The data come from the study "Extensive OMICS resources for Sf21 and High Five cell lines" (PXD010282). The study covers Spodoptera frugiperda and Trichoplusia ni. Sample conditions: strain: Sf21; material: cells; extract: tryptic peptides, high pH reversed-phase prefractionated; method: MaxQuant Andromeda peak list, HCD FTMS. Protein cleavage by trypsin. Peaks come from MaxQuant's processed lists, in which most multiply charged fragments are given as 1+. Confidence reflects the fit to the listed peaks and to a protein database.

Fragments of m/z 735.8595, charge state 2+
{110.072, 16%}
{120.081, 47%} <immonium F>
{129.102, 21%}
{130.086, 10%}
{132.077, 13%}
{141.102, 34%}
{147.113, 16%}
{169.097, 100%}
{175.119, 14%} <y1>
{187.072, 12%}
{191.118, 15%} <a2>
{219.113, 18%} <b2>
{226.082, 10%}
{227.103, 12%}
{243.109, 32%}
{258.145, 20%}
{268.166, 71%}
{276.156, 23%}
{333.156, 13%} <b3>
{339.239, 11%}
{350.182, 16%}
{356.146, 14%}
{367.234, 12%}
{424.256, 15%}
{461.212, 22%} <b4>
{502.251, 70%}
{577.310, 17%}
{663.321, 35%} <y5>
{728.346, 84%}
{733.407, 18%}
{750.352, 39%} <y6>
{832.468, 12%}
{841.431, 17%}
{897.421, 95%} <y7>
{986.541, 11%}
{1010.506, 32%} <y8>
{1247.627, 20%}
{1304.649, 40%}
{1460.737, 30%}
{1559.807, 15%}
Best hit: FANQIFSPSW[Trp->Kynurenin]NR (85%)
Modifications: oxidation to kynurenine on W10
Precursor error: -0.5 ppm
Matched intensity: 29%
Bond coverage: 7 of 11
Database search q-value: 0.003
Observed mass: 1469.704 Da